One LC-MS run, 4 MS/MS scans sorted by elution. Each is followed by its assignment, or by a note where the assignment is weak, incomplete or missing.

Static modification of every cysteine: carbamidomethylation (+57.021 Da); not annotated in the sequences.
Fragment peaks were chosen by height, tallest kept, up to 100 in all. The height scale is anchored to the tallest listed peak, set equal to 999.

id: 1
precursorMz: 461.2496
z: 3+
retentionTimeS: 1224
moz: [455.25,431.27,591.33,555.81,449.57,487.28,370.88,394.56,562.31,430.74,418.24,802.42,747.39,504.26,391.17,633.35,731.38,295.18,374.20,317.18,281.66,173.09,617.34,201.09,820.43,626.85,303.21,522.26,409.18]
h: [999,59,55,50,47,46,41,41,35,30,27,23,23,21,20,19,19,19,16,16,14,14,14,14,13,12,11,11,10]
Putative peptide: EAAHIINAMQKR (0.99)
Theoretical neutral mass: 1380.7296 Da | Error: -1.9 ppm | Neutral mass: 1380.727 Da | Residues the ladder does not order: K11-R12
Fragment assignments:
- 455.25: precursor-H2O+++
- 431.27: y3
- 591.33: y10++
- 555.81: y9++
- 487.28: y8++
- 370.88: y9+++
- 394.56: y10+++
- 562.31: y4
- 430.74: y7++
- 418.24: y11+++
- 802.42: b8-H2O
- 747.39: y6
- 504.26: b5-H2O
- 391.17: b4-H2O
- 633.35: y5
- 731.38: b7-H2O
- 374.20: y6++
- 317.18: y5++
- 281.66: y4++
- 173.09: a2
- 617.34: b6-H2O
- 201.09: b2
- 820.43: b8
- 626.85: y11++
- 303.21: y2
- 522.26: b5
- 409.18: b4

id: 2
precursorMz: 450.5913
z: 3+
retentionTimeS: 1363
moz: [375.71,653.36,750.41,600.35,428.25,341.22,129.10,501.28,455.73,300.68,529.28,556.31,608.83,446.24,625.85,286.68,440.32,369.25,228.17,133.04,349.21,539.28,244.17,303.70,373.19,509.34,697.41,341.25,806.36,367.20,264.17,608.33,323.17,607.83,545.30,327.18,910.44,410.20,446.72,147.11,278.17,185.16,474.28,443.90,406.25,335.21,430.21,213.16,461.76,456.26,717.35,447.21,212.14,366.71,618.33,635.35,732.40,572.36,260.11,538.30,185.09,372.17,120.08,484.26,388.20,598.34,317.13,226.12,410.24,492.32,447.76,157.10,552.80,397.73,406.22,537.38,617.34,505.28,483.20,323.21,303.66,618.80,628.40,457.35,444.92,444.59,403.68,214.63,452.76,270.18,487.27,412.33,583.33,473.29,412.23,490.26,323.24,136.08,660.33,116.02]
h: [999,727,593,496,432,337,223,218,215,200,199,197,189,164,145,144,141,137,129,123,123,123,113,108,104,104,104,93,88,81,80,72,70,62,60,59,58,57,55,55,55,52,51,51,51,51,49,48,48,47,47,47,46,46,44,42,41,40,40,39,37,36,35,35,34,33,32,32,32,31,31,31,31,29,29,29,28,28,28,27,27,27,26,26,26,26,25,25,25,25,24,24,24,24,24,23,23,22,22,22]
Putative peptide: VKIVCPPQSPPK (0.99)
Theoretical neutral mass: 1348.7537 Da | Error: -1.2 ppm | Neutral mass: 1348.752 Da | Residues the ladder does not order: none
Fragment assignments:
- 375.71: y7++
- 653.36: y6
- 750.41: y7
- 600.35: b5
- 428.25: y4
- 341.22: y3
- 129.10: y1-H2O
- 501.28: int. KIVC
- 455.73: y8++
- 300.68: b5++
- 556.31: y5
- 625.85: y11++
- 440.32: b4
- 228.17: b2
- 133.04: imm(C(cam))
- 349.21: b6++
- 539.28: y5-NH3
- 244.17: y2
- 373.19: int. IVC
- 697.41: b6
- 341.25: b3
- 367.20: y7-NH3++
- 323.17: int. PPQ
- 327.18: y6++
- 910.44: y8
- 410.20: int. PPQS
- 446.72: y8-H2O++
- 147.11: y1
- 185.16: int. IV-CO
- 213.16: int. IV
- 461.76: b8++
- 447.21: y8-NH3++
- 366.71: y7-H2O++
- 635.35: y6-H2O
- 732.40: y7-H2O
- 572.36: a5
- 260.11: int. VC
- 538.30: y5-H2O
- 185.09: int. SP
- 226.12: int. PQ
- 410.24: y4-H2O
- 157.10: int. SP-CO
- 552.80: y10-H2O++
- 397.73: b7++
- 617.34: y11-NH3++
- 505.28: b9++
- 483.20: int. CPPQ
- 323.21: y3-H2O
- 214.63: y4++
- 452.76: b8-H2O++
- 412.33: a4
- 583.33: b5-NH3
- 323.24: b3-H2O
Probably mixed in: GRLFCGDVGQNK, 3+, precursor 450.89. Ions: y4 446.24, b4 474.28, y5 545.30, y6 660.33, y7 717.35, b7 806.36

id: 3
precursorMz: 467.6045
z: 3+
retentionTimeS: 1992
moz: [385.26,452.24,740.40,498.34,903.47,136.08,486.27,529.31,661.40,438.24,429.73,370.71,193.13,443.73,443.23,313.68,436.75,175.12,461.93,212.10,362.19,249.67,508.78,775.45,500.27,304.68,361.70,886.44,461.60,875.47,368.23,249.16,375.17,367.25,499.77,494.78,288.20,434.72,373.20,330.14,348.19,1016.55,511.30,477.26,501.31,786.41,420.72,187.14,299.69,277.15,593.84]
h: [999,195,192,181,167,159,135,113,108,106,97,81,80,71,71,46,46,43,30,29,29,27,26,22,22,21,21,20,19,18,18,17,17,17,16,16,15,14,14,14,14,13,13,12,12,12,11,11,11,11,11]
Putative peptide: TLRGTPNYLPIR (0.99)
Theoretical neutral mass: 1399.7936 Da | Error: -1.4 ppm | Neutral mass: 1399.792 Da | Residues the ladder does not order: T1-L2, R3-T5
Fragment assignments:
- 385.26: y3
- 452.24: b8++
- 740.40: b7
- 498.34: y4
- 903.47: b8
- 136.08: imm(Y)
- 529.31: b5
- 661.40: y5
- 370.71: b7++
- 193.13: y3++
- 443.73: b8-NH3++
- 443.23: b8-H2O++
- 313.68: b6++
- 436.75: y7++
- 175.12: y1
- 461.93: precursor-NH3+++
- 212.10: int. PN
- 362.19: b7-NH3++
- 249.67: y4++
- 508.78: b9++
- 775.45: y6
- 500.27: b9-NH3++
- 304.68: b6-H2O++
- 361.70: b7-H2O++
- 886.44: b8-NH3
- 461.60: precursor-H2O+++
- 875.47: a8
- 368.23: y3-NH3
- 249.16: int. YL-CO
- 375.17: int. PNY
- 367.25: y3-H2O
- 499.77: b9-H2O++
- 288.20: y2
- 1016.55: b9
- 511.30: b5-H2O
- 501.31: a5
- 187.14: a2
- 277.15: int. YL
- 593.84: y10++

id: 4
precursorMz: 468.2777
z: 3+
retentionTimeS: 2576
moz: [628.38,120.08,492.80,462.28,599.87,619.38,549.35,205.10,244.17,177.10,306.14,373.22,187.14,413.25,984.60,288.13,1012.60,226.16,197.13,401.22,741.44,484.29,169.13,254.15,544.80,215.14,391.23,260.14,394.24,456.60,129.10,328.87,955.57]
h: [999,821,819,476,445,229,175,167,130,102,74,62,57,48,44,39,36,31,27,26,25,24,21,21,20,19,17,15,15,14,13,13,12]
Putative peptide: FGTIPVRLFQPK (0.80); or FGTIPVRLQFPK (0.10)
Neutral mass: 1401.811 Da
Fragment assignments (best match):
- 628.38: y11++
- 120.08: imm(F)
- 492.80: y8++
- 462.28: precursor-H2O+++
- 599.87: y10++
- 619.38: y11-H2O++
- 549.35: y9++
- 205.10: b2
- 244.17: y2
- 177.10: a2
- 306.14: b3
- 187.14: int. TI-CO
- 984.60: y8
- 288.13: b3-H2O
- 226.16: y2-H2O
- 197.13: int. PV
- 401.22: b4-H2O
- 741.44: int. PVRLFQ
- 484.29: y8-NH3++
- 169.13: int. PV-CO
- 215.14: int. TI
- 129.10: y1-H2O

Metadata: Conditions of this sample: run type: standard. The fragments were produced by HCD. Source: synthetic peptides.